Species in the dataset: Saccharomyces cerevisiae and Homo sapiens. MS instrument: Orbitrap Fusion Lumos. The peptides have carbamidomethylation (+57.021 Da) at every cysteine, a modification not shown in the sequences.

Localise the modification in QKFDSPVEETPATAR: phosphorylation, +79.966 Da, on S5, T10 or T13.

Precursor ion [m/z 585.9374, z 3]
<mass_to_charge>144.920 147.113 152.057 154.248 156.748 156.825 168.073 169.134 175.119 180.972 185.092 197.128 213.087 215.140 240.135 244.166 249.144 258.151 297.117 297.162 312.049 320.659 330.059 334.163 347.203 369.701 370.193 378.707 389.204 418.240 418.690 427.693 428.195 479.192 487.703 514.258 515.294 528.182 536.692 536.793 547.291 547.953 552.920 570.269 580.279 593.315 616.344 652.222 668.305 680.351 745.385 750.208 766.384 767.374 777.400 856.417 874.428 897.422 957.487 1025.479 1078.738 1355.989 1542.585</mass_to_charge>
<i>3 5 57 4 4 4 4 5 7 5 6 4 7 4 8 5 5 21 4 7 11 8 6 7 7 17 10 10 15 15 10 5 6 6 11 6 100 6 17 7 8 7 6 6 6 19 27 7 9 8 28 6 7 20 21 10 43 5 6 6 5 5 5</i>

The modified residue is S5: QKFDS(ph)PVEETPATAR. Fits S5, not T10: y6 at 616.344, y7 at 745.385 and y8 at 874.428. Fits S5, not T13: y5 at 515.294, y7 at 745.385 and y8 at 874.428.

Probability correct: 0.99
Explained peaks: 515.294 = y5, 874.428 = y8, 745.385 = y7, 616.344 = y6, 258.151 = y5++, 418.240 = y4, 856.417 = y8-H2O, 240.135 = b2-NH3, 175.119 = y1, 347.203 = y3, 249.144 = y5-H2O++